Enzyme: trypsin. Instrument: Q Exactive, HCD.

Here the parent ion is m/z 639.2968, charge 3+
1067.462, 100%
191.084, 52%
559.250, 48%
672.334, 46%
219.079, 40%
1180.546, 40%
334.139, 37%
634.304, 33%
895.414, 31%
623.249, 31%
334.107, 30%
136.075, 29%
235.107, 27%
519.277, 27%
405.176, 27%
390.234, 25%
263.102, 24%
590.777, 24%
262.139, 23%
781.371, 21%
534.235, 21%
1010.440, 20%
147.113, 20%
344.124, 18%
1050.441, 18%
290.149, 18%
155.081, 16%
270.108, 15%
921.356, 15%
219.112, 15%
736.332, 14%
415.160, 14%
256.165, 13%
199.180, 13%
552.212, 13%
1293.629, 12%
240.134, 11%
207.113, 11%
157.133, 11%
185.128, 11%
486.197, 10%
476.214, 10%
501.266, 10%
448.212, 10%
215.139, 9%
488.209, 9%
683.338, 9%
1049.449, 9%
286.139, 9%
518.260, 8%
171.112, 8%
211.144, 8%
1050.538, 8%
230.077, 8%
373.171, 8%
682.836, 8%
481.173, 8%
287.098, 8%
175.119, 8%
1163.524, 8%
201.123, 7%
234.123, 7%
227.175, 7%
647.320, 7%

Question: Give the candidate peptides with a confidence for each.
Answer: M(ox)ADFAALLGDNFDEKDK
How sure: 99%

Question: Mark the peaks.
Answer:
y1 147.113
b2-CH4SO 155.081
int AL-CO 157.133
int LG 171.112
int AL 185.128
a2 191.084
int LL-CO 199.180
b2 219.079
int FA 219.112
int LL 227.175
int DN 230.077
int DF-CO 235.107
int AAL 256.165
y2 262.139
int DF 263.102
b3-CH4SO 270.108
int LGD 286.139
int GDN 287.098
int FAA 290.149
b3 334.107
int ADF 334.139
int DEK 373.171
y3 390.234
int ADFA 405.176
y7 2+ 448.212
b4 481.173
y4-H2O 501.266
y4 519.277
y9 2+ 534.235
b5 552.212
b6-CH4SO 559.250
y10 2+ 590.777
b6 623.249
y5 634.304
y11 2+ 647.320
b7-CH4SO 672.334
y12 2+ 682.836
y12 2+ isotope 683.338
b7 736.332
y6 781.371
y7 895.414
y8 1010.440
y9-H2O 1049.449
y9-NH3 1050.441
y9 1067.462
y10-NH3 1163.524
y10 1180.546
y11 1293.629

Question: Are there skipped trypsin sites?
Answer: missed=1; after K15.

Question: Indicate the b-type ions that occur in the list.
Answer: b2, b3, b4, b5, b6 and b7.